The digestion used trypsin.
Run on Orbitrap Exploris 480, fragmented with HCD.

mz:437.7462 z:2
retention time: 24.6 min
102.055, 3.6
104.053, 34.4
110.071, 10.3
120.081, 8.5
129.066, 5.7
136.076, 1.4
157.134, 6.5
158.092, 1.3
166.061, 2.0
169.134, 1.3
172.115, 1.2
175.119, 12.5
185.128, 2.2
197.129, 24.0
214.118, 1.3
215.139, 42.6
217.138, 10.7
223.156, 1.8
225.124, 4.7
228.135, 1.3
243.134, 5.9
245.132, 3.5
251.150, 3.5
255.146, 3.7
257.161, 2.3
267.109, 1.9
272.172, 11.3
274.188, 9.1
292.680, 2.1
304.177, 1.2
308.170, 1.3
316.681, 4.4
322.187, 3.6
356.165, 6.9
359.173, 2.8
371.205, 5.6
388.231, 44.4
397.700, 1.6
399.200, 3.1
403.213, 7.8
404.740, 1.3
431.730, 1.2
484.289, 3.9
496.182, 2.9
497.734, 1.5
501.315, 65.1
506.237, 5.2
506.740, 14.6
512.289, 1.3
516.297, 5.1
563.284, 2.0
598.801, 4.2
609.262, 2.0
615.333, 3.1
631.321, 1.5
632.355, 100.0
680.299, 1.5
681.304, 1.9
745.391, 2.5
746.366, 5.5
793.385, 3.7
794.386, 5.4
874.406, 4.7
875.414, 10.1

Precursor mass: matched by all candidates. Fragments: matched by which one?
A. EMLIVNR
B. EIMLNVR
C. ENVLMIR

B
The matched b and y ions number 3 for A, 7 for B and 1 for C.

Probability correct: 99%
Assigned peaks: [(175.119, "y1"), (274.188, "y2"), (388.231, "y3"), (501.315, "y4"), (632.355, "y5"), (316.681, "y5^2"), (243.134, "b2"), (158.092, "y1-NH3"), (257.161, "y2-NH3"), (371.205, "y3-NH3"), (484.289, "y4-NH3"), (615.333, "y5-NH3"), (308.170, "y5-NH3^2"), (225.124, "b2-H2O"), (356.165, "b3-H2O"), (102.055, "a1"), (215.139, "a2"), (214.118, "int NV"), (217.138, "int IM-CO"), (228.135, "int LN"), (245.132, "int IM"), (359.173, "int MLN"), (104.053, "imm(M)")]